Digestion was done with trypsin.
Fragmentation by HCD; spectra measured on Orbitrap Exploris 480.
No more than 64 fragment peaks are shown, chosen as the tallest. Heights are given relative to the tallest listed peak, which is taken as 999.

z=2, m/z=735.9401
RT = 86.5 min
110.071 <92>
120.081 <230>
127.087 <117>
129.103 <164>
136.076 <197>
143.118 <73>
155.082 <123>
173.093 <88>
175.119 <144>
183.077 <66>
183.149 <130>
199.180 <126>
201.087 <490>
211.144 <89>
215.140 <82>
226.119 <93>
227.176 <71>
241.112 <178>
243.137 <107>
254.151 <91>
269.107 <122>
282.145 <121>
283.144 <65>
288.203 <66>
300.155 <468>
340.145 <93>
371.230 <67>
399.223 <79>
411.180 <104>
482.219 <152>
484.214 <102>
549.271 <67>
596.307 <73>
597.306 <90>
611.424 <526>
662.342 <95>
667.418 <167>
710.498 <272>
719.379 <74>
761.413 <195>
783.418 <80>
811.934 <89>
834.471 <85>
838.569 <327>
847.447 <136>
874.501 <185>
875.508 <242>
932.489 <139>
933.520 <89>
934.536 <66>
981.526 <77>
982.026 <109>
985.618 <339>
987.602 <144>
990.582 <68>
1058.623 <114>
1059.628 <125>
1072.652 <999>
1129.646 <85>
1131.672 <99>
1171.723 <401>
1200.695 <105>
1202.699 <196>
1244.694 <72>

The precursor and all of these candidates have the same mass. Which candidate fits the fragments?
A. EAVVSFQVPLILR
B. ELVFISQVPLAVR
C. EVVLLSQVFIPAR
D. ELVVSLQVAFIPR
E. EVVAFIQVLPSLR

A, which is EAVVSFQVPLILR. b and y ions matched to peaks: 10 for A, 2 for B, 1 for C, 2 for D and 4 for E.

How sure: high, 99%
Labelled peaks: 175.119: y1, 288.203: y2, 611.424: y5, 710.498: y6, 985.618: y8, 1072.652: y9, 1171.723: y10, 201.087: b2, 300.155: b3, 399.223: b4, 183.077: b2-H2O, 282.145: b3-H2O, 173.093: a2, 371.230: a4, 183.149: int PL-CO, 199.180: int LI-CO, 211.144: int PL, 227.176: int LI, 120.081: Imm-F